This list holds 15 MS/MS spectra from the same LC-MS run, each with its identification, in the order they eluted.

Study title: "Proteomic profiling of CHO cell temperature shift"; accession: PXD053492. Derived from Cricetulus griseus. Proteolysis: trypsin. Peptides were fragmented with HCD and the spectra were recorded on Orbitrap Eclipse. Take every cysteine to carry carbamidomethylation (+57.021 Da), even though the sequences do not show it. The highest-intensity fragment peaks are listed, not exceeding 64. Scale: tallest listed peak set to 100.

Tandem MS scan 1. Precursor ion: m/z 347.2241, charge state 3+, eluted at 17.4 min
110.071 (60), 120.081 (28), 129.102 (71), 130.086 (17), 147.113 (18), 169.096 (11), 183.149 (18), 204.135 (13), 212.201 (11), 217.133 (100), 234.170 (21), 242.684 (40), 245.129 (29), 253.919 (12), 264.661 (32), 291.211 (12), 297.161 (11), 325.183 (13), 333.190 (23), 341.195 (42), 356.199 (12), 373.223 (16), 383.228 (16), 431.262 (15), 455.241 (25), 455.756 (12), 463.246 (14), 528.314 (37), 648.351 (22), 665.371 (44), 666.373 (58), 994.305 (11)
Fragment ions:
b2^2+: 129.102
y1-NH3: 130.086
y1: 147.113
y6^2+: 264.661
y5: 431.262
y6: 528.314
Sequences that fit:
1. KKGVVPGGGLK (90%)
Elemental formula: C47H86N14O12 | Calculated monoisotopic mass: 1038.6550 Da | Share of listed intensity explained: 22% | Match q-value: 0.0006

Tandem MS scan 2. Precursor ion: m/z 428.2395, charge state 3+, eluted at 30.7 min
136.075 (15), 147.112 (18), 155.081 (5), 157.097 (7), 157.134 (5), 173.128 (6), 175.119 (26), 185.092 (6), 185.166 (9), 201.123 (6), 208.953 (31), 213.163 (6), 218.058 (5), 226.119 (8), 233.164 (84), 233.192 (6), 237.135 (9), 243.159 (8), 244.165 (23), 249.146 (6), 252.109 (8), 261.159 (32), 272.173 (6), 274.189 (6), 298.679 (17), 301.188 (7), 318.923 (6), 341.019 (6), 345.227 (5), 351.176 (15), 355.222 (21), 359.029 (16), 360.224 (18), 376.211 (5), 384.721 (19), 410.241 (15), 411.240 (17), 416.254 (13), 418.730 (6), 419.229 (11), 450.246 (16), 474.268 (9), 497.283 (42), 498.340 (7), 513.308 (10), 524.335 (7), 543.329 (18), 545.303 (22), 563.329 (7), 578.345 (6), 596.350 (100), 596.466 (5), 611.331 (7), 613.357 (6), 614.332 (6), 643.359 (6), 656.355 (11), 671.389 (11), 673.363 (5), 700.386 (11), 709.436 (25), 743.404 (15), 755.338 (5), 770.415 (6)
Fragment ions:
y1: 175.119
y2: 274.189
y3: 345.227
b4: 416.254
y4: 474.268
b5: 513.308
y5: 545.303
y6: 673.363
y7: 770.415
Sequences that fit:
1. KLSSPPQAEAVR (90%)
Elemental formula: C55H95N17O18 | Calculated monoisotopic mass: 1281.7041 Da | Share of listed intensity explained: 11% | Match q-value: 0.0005
Likely also present: FLVHNVK (2+), giving y1 147.112, b2 261.159, y3 360.224, y4 497.283, y5 596.350, b5 611.331, y6 709.436

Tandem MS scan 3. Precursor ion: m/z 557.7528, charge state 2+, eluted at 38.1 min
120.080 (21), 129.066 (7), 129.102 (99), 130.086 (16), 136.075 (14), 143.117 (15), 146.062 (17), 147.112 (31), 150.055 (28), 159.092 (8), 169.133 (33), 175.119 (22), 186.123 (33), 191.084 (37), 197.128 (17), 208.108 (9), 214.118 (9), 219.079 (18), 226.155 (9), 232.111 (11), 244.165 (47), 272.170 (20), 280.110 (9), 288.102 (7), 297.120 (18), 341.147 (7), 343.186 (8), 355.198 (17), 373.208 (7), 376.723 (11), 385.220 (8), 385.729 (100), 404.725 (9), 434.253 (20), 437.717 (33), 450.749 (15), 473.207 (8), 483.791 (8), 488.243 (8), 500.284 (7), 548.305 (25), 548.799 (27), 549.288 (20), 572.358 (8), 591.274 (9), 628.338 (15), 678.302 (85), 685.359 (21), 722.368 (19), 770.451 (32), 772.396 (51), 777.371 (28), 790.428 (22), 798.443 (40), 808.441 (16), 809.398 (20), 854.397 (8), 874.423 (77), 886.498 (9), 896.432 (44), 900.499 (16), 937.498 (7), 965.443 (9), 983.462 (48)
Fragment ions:
y1-H2O: 129.102
y1-NH3: 130.086
imm Y: 136.075
y1: 147.112
a2: 191.084
b2: 219.079
y2-H2O: 226.155
y2: 244.165
b3-H2O: 288.102
y3-H2O: 355.198
y3: 373.208
y6: 722.368
y7: 809.398
y8: 896.432
y9: 983.462
Sequences that fit:
1. MSSSYSVEPK (90%)
Elemental formula: C47H75N11O18S | Calculated monoisotopic mass: 1113.5012 Da | Share of listed intensity explained: 29% | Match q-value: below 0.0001
Likely also present: RLDKDGIPVSSEAER (3+), giving y1 175.119, b3 385.220, y5 591.274, b5 628.338, y6 678.302, b6 685.359, y7 777.371, b7 798.443, y8 874.423

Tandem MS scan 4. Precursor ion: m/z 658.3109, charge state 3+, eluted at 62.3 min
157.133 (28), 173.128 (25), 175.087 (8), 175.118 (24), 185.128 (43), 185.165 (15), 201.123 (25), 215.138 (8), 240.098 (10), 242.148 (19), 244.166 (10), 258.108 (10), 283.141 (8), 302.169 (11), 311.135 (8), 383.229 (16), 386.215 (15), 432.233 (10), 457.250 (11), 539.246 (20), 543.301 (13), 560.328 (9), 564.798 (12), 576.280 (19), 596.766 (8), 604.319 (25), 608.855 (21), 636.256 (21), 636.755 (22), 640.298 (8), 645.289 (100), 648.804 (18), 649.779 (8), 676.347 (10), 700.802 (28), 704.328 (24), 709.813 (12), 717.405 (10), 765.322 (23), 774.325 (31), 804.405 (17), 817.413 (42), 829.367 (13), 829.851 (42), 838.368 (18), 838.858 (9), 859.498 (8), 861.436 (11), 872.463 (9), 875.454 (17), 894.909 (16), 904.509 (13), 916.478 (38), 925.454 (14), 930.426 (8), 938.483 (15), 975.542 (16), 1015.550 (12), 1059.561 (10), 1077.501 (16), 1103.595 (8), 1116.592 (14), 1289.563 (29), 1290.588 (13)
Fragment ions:
a2: 157.133
y1: 175.118
b2: 185.128
internal-QE-H2O: 240.098
internal-LQ: 242.148
internal-QE: 258.108
internal-KAW: 386.215
y3: 432.233
y9^2+: 539.246
y4-NH3: 543.301
y4: 560.328
y10^2+: 596.766
y11^2+: 645.289
y12-H2O^2+: 700.802
y12^2+: 709.813
y13-H2O^2+: 765.322
y13^2+: 774.325
y6: 804.405
y14-H2O^2+: 829.367
y14-NH3^2+: 829.851
y14^2+: 838.368
y15^2+: 894.909
y16^2+: 930.426
y9: 1077.501
y11: 1289.563
Sequences that fit:
1. LALQEEPDGSEEDKAWR (99%)
Elemental formula: C84H129N23O32 | Calculated monoisotopic mass: 1971.9174 Da | Share of listed intensity explained: 49% | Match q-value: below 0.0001

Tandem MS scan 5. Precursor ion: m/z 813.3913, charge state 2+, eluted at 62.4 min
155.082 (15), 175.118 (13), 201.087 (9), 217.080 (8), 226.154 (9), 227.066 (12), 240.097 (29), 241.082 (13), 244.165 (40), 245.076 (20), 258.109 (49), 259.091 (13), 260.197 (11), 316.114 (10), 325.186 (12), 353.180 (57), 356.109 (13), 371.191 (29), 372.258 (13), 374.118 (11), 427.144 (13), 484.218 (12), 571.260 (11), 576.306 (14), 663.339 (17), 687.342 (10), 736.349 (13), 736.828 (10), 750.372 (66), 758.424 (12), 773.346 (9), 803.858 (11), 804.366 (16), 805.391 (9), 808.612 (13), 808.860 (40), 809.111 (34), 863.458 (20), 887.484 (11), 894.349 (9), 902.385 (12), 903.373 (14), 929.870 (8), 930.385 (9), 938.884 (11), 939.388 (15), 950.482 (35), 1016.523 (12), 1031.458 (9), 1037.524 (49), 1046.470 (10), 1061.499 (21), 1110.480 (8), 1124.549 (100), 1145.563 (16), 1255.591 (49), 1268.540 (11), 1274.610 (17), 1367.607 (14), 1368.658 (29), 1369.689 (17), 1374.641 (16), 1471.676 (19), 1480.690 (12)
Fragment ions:
y1: 175.118
b2-H2O: 240.097
b2-NH3: 241.082
b2: 258.109
b3-H2O: 353.180
b3: 371.191
b4-H2O: 484.218
b5-H2O: 571.260
y6: 576.306
y7: 663.339
y8: 750.372
y9: 863.458
y10: 950.482
y11: 1037.524
y12: 1124.549
y13: 1255.591
y14: 1368.658
Sequences that fit:
1. EQLMSSSISSGSGSLR (99%)
Elemental formula: C64H112N20O27S | Calculated monoisotopic mass: 1624.7726 Da | Share of listed intensity explained: 47% | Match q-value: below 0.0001

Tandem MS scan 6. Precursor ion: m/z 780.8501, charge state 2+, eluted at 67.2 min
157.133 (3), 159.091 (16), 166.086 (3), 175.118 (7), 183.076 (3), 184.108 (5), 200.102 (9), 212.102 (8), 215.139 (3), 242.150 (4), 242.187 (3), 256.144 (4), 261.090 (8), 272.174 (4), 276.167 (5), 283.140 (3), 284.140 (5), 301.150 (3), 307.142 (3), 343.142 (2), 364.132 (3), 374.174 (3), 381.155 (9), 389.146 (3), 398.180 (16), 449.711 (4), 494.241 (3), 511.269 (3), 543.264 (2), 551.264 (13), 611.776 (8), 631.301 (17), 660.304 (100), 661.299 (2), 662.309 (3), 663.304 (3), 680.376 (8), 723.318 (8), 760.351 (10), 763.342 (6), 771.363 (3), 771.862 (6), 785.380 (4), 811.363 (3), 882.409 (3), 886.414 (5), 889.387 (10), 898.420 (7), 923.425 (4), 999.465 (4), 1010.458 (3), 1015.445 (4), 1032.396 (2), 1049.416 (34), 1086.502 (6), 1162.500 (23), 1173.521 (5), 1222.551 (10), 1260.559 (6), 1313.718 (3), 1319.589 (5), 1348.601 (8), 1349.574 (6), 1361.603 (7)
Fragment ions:
b2-NH3: 183.076
b2: 200.102
b3-H2O: 283.140
b3: 301.150
y2: 307.142
y4: 551.264
y7: 886.414
b10: 1010.458
y8: 1015.445
y9: 1086.502
y10: 1173.521
y11: 1260.559
y12: 1361.603
Sequences that fit:
1. AQTSSAETSFPFCK (99%)
Elemental formula: C67H101N17O24S | Calculated monoisotopic mass: 1559.6926 Da | Share of listed intensity explained: 14% | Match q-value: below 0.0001

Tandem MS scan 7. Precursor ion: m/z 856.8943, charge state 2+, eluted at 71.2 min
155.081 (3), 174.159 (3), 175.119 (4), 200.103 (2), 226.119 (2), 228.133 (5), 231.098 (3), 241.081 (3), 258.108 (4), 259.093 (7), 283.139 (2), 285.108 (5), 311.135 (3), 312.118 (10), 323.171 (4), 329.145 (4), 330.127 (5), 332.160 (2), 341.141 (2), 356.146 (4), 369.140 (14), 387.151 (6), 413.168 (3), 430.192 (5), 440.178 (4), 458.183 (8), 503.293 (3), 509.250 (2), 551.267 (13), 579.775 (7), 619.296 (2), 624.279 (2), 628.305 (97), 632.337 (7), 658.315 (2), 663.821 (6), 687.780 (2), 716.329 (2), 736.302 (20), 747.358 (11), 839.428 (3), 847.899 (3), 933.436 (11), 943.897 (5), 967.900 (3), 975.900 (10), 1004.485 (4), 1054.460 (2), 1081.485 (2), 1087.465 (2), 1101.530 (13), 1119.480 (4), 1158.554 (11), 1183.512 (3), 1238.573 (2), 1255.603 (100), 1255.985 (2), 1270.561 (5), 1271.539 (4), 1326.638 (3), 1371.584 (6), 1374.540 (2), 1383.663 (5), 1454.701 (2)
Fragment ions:
internal-PG: 155.081
y1: 175.119
internal-AGA: 200.103
internal-GAP: 226.119
a2: 231.098
b2-H2O: 241.081
internal-EAG: 258.108
b2: 259.093
internal-GAPG: 283.139
b3-H2O: 312.118
internal-APGP: 323.171
internal-EAGA: 329.145
b3: 330.127
b4-H2O: 369.140
b4: 387.151
a5: 430.192
b5-H2O: 440.178
b5: 458.183
y4: 503.293
internal-PGPAW: 509.250
y9^2+: 551.267
y10^2+: 579.775
y11-H2O^2+: 619.296
internal-PGPAWD: 624.279
y11^2+: 628.305
y5: 632.337
y12^2+: 663.821
y6: 747.358
p-H2O^2+: 847.899
y7: 933.436
y8: 1004.485
y9: 1101.530
y10: 1158.554
y11-NH3: 1238.573
y11: 1255.603
y12: 1326.638
y13: 1383.663
y14: 1454.701
Sequences that fit:
1. EEAGAPGPAWDESQLR (99%)
Elemental formula: C73H109N21O27 | Calculated monoisotopic mass: 1711.7802 Da | Share of listed intensity explained: 79% | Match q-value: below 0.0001

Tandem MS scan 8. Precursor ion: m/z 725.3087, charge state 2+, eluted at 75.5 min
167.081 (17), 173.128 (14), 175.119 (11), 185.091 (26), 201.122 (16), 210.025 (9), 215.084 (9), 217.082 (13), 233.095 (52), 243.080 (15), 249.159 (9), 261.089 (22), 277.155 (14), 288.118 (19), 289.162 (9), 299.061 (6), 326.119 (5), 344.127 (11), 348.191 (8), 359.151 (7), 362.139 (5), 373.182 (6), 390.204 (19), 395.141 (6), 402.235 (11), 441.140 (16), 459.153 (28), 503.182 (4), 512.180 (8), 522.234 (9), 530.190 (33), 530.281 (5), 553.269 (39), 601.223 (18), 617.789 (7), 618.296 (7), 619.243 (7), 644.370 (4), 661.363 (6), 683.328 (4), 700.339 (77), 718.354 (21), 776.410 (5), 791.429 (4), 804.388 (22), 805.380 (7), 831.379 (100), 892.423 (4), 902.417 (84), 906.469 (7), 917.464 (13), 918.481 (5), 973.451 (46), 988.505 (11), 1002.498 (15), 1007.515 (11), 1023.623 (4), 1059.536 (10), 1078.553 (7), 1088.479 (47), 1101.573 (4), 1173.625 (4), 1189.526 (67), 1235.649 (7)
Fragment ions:
y1: 175.119
internal-TD: 217.082
a2: 233.095
b2-H2O: 243.080
b2: 261.089
internal-TDA: 288.118
y2: 289.162
b3-H2O: 344.127
b3: 362.139
y3-NH3: 373.182
y3: 390.204
b4-H2O: 459.153
b5-H2O: 530.190
y4: 553.269
b6-H2O: 601.223
b6: 619.243
y5: 700.339
y6: 831.379
y7: 902.417
y8: 973.451
y9: 1088.479
y10: 1189.526
Sequences that fit:
1. EMTDAAMFYTNR (99%)
Elemental formula: C61H92N16O21S2 | Calculated monoisotopic mass: 1448.6064 Da | Share of listed intensity explained: 65% | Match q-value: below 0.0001

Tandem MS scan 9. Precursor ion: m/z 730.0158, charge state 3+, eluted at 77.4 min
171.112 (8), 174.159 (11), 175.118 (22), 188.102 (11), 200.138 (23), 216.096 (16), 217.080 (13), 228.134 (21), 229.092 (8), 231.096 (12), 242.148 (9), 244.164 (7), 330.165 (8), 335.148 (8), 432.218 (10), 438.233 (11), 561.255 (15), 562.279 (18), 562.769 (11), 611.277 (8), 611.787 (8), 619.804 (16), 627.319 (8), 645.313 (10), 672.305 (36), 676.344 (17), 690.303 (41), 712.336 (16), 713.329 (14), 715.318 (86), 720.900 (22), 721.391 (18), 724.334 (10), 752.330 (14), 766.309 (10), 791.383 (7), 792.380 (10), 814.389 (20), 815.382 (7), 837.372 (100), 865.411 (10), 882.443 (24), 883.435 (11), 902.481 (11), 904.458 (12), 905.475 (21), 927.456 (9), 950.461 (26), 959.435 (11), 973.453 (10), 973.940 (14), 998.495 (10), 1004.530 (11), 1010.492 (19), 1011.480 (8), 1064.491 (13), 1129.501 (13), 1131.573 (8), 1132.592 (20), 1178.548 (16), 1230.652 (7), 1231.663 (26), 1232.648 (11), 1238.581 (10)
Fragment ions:
y1: 175.118
a2: 188.102
internal-NL-CO: 200.138
b2: 216.096
internal-NL: 228.134
internal-NN: 229.092
internal-IQ: 242.148
y3: 432.218
y4: 561.255
b10^2+: 562.769
b11-NH3^2+: 611.277
b11^2+: 619.804
b6: 672.305
b12^2+: 676.344
y5: 690.303
p-NH3^3+: 724.334
b7-NH3: 752.330
b14^2+: 814.389
y6: 837.372
b8-NH3: 865.411
b8: 882.443
y15-H2O^2+: 927.456
y7: 950.461
b9: 1010.492
y8: 1064.491
y9: 1178.548
b11: 1238.581
Sequences that fit:
1. NTTAHFPIQNNLFEEQER (99%)
Elemental formula: C95H142N28O32 | Calculated monoisotopic mass: 2187.0345 Da | Share of listed intensity explained: 51% | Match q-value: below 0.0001

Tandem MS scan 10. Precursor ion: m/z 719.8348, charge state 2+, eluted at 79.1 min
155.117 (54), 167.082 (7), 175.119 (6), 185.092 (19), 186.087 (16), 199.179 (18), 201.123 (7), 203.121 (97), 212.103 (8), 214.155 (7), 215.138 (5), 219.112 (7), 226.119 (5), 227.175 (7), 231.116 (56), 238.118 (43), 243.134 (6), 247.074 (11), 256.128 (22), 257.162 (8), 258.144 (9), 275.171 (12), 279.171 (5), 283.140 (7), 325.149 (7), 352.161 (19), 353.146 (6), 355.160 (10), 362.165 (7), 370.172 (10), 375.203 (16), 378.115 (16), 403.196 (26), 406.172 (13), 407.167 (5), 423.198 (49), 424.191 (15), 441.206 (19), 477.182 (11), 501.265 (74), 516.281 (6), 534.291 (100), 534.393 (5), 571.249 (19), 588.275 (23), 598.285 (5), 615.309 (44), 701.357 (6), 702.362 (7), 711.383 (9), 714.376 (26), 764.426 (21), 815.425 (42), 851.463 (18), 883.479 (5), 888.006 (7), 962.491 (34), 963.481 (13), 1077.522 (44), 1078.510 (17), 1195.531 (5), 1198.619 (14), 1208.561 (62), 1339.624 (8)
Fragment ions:
internal-TV: 201.123
a2: 203.121
internal-NP: 212.103
b2: 231.116
internal-MD: 247.074
y2-H2O: 257.162
y2-NH3: 258.144
y2: 275.171
internal-PEQ: 355.160
internal-MMD: 378.115
b4: 477.182
y4: 501.265
y5-NH3: 598.285
y5: 615.309
y6: 714.376
y7: 815.425
y8: 962.491
y9: 1077.522
y10: 1208.561
Sequences that fit:
1. VMMDFTVNPEQK (99%)
Elemental formula: C62H99N15O20S2 | Calculated monoisotopic mass: 1437.6632 Da | Share of listed intensity explained: 45% | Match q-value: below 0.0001

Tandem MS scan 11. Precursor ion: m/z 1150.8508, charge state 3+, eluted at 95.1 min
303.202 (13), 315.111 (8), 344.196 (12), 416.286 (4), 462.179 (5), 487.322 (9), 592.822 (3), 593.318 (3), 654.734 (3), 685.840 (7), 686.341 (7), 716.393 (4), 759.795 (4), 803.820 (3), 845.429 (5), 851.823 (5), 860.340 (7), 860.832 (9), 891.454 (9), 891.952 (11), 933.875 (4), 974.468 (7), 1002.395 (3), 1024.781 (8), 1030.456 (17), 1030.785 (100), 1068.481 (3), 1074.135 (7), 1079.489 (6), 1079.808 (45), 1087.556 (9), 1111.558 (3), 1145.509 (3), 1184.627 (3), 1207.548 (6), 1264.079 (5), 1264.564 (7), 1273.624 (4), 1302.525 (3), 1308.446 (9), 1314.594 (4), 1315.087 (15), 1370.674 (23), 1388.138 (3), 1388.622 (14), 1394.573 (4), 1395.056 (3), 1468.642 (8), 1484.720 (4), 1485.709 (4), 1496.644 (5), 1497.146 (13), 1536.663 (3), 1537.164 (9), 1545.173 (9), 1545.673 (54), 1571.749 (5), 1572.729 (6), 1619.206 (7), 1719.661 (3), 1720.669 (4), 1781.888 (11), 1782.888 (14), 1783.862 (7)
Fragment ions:
y3: 303.202
internal-PGC: 315.111
b3-H2O: 344.196
y4: 416.286
internal-FPGC: 462.179
y5: 487.322
y13^2+: 685.840
y13^2+ isotope: 686.341
y7: 716.393
y8: 845.429
y17^2+: 891.454
y17^2+ isotope: 891.952
y9: 974.468
y28^3+: 1030.456
y10: 1087.556
y12: 1273.624
y24^2+: 1314.594
y13: 1370.674
y14: 1484.720
y27^2+: 1496.644
y27^2+ isotope: 1497.146
y28-NH3^2+: 1536.663
y28-NH3^2+ isotope: 1537.164
y28^2+: 1545.173
y15: 1571.749
y17: 1781.888
y17 isotope: 1782.888
Sequences that fit:
1. ITFPGCFTNSCCSHPLSNPGELEENDAIGVK (99%)
Elemental formula: C146H224N40O51S3 | Calculated monoisotopic mass: 3449.5326 Da | Share of listed intensity explained: 38% | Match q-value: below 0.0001

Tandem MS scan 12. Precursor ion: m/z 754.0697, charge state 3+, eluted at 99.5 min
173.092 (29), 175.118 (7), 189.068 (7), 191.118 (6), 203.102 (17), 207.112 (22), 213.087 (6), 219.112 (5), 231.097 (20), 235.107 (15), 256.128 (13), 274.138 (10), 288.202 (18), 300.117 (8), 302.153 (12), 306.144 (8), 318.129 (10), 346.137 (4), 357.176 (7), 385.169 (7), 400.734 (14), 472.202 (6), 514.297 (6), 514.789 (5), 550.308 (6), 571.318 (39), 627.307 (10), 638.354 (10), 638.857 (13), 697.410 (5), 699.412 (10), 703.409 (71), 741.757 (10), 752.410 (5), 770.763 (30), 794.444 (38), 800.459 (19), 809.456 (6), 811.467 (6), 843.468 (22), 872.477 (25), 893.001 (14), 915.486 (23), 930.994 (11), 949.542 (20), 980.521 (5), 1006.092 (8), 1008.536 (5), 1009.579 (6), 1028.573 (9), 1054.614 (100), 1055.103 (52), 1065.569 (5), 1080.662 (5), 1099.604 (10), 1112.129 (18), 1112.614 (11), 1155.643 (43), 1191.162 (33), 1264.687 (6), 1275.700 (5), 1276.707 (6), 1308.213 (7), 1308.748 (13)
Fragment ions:
y1: 175.118
b2: 189.068
b3: 302.153
y5: 627.307
y12^2+: 638.354
y12^2+ isotope: 638.857
y14^2+: 752.410
y9: 1008.536
y10: 1065.569
y12: 1275.700
y12 isotope: 1276.707
Sequences that fit:
1. MGLVDQLVEPLGPGVKPPEER (90%)
Elemental formula: C100H166N26O31S | Calculated monoisotopic mass: 2259.1933 Da | Share of listed intensity explained: 8% | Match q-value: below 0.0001

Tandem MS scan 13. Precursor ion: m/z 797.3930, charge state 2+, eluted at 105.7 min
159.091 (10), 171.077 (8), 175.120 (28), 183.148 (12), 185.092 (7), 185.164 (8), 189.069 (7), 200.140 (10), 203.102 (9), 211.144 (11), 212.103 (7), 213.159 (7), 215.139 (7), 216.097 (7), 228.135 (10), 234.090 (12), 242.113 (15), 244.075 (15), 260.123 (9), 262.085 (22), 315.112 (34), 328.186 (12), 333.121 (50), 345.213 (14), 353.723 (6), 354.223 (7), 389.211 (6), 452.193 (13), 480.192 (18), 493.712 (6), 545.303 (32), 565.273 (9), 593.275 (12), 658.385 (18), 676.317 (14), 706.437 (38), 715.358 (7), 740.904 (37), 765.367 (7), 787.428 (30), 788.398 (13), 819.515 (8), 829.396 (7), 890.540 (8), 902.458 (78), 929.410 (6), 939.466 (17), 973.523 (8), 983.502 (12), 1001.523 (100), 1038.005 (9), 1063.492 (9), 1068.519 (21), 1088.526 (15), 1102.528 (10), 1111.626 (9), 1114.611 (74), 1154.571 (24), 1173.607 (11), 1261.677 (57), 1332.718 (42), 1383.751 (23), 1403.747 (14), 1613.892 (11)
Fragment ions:
y1: 175.120
internal-LV-CO: 185.164
internal-LV: 213.159
a2: 234.090
b2-H2O: 244.075
b2: 262.085
b3-H2O: 315.112
internal-LVD: 328.186
b3: 333.121
y3: 389.211
a4: 452.193
b4: 480.192
y5: 545.303
b5: 593.275
y6: 658.385
y7: 787.428
p-H2O^2+: 788.398
y8: 902.458
y9-H2O: 983.502
y9: 1001.523
y10: 1114.611
y11: 1261.677
y12: 1332.718
Sequences that fit:
1. CTAFLVDELGVVDR (90%)
Elemental formula: C69H112N18O23S | Calculated monoisotopic mass: 1592.7868 Da | Share of listed intensity explained: 59% | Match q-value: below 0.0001

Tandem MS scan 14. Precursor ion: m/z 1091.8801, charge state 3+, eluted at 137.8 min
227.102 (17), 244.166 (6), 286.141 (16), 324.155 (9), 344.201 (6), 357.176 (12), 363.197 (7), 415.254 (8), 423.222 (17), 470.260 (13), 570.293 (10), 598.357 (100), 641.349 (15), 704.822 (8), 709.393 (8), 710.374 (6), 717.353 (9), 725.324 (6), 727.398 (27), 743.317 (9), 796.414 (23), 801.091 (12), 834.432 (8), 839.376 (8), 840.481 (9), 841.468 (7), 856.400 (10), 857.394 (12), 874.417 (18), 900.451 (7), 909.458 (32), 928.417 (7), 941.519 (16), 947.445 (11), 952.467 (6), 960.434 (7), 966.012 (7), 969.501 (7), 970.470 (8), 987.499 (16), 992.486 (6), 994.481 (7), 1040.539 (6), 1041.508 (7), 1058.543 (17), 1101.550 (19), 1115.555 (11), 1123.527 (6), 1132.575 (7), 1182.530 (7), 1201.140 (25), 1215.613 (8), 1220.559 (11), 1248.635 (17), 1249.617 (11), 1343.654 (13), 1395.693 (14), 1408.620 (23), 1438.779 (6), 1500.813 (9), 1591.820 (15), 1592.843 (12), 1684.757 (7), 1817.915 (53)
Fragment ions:
internal-PE: 227.102
internal-GVE: 286.141
internal-PEP: 324.155
internal-AGVE: 357.176
internal-PEPV: 423.222
internal-PEPVF: 570.293
y6: 598.357
y7-H2O: 709.393
y7-NH3: 710.374
y7: 727.398
b7-H2O: 743.317
y14^2+: 796.414
y8: 840.481
b8-H2O: 856.400
b8-NH3: 857.394
b8: 874.417
y16-H2O^2+: 900.451
y16^2+: 909.458
y9: 941.519
y17^2+: 966.012
b9-H2O: 969.501
b9-NH3: 970.470
b9: 987.499
b10-H2O: 1040.539
b10-NH3: 1041.508
b10: 1058.543
y10: 1101.550
b11: 1115.555
y11: 1248.635
b13: 1343.654
y12: 1395.693
y14: 1591.820
y16: 1817.915
Sequences that fit:
1. NSETESLLLAGVEIPEPVFFCTIEPPSVAK (90%)
Elemental formula: C148H233N33O48S | Calculated monoisotopic mass: 3272.6526 Da | Share of listed intensity explained: 66% | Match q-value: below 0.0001

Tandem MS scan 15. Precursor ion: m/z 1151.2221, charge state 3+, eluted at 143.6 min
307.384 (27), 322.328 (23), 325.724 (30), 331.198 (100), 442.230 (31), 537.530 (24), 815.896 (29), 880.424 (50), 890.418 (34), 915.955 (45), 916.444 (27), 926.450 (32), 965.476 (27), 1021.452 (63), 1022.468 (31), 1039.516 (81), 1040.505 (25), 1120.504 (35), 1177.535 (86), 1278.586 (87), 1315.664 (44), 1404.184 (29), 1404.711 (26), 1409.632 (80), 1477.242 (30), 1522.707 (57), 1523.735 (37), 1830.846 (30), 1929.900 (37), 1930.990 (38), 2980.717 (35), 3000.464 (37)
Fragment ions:
y3: 331.198
y4-H2O: 442.230
b14^2+: 815.896
b15^2+: 880.424
y8: 890.418
b16^2+: 915.955
b8: 926.450
b17^2+: 965.476
y9: 1021.452
b9: 1039.516
y10: 1120.504
y11: 1177.535
y12: 1278.586
b11: 1315.664
y13: 1409.632
y14: 1522.707
Sequences that fit:
1. LENHFVEGLLYSLDEAVIMTGVMTDDVEPSK (90%)
Elemental formula: C152H239N35O52S2 | Calculated monoisotopic mass: 3450.6575 Da | Share of listed intensity explained: 65% | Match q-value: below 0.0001